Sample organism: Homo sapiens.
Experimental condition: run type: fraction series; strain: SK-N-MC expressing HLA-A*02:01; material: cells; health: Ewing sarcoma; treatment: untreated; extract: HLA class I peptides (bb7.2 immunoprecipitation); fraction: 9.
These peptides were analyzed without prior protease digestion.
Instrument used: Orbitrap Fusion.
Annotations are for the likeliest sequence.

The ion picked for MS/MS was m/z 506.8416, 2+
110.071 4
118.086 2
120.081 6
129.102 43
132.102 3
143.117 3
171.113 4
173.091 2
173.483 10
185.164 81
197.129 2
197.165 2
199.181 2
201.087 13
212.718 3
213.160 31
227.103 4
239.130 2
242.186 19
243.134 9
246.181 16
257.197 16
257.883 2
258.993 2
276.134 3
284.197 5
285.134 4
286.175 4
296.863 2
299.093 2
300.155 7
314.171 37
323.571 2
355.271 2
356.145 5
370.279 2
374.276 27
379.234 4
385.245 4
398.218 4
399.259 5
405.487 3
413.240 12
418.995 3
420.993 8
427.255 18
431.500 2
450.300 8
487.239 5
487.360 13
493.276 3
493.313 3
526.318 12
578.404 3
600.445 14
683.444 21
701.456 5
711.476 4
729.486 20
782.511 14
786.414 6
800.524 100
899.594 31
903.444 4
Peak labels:
118.09  y1
246.18  y2
374.28  y3
487.36  y4
600.45  y5
729.49  y6
800.52  y7
899.59  y8
450.30  y8(2+)
213.16  b2
284.20  b3
413.24  b4
526.32  b5
711.48  y6-H2O
782.51  y7-H2O
185.16  a2
385.25  a4
143.12  VA-CO internal
171.11  VA internal
173.09  AE-CO internal
201.09  AE internal
242.19  IK internal
243.13  EI internal
257.20  KK internal
300.16  VAE internal
314.17  AEI internal
355.27  IIK internal
370.28  IKK internal
427.26  AEII internal
Candidates, best first:
1) IVAEIIKKV (confidence 99%)
Modified residues: none
Elemental formula: C48H89N11O12
Mass error: -0.6 ppm
Intensity explained: 74%
Backbone bonds with an ion: 8 of 8
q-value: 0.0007
Protein match: Calcium-transporting ATPase type 2C member 1 (ATP2C1, P98194)
Position in protein: 890-898